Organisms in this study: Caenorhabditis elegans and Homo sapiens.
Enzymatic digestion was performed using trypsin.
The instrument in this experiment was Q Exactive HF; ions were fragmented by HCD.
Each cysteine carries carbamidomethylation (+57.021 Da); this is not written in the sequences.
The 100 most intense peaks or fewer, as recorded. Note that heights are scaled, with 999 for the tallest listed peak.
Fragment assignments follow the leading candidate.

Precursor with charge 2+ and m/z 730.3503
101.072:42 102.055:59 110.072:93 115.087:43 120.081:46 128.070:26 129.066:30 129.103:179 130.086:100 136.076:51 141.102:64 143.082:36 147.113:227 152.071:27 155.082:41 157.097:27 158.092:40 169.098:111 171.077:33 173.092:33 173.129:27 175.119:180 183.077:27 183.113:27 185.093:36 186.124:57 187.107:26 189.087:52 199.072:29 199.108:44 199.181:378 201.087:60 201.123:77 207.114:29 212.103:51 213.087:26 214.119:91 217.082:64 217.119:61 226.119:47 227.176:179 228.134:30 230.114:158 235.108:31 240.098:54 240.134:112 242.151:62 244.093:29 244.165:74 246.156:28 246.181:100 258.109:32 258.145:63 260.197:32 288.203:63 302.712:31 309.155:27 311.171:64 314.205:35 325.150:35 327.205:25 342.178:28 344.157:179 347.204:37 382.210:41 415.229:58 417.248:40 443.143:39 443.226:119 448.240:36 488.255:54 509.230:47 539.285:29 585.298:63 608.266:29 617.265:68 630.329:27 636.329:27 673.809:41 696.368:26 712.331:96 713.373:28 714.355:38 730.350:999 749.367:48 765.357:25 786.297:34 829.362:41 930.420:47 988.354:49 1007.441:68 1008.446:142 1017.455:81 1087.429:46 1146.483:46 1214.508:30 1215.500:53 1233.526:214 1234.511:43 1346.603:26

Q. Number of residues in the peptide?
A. It has 13 residues.

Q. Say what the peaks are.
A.
  147.113 y1 +K
  246.181 y2 +V
  448.240 y4 +SD
  585.298 y5 +H
  714.355 y6 +E
  829.362 y7 +D
  930.420 y8 +T
  1017.455 y9 +S
  509.230 y9^2+
  1146.483 y10 +E
  1233.526 y11 +S
  617.265 y11^2+
  1346.603 y12 +L
  673.809 y12^2+
  227.176 b2 +IL
  314.205 b3 +S
  1214.508 b11
  129.103 y1-H2O
  130.086 y1-NH3
  1215.500 y11-H2O
  608.266 y11-H2O^2+
  199.181 a2
  730.350 prec^2+
  102.055 Imm-E
  110.072 Imm-H

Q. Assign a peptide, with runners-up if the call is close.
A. ILSESTDEHSDVK - firm, 99%

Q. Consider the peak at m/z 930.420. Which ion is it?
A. The peak at m/z 930.420 belongs to y8, i.e. the last 8 residues (TDEHSDVK), charge 1+.

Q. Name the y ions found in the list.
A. y1, y2, y4, y5, y6, y7, y8, y9, y10, y11 and y12.

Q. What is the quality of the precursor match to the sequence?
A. Using the theoretical m/z of 730.3492, one obtains an error of +1.5 ppm.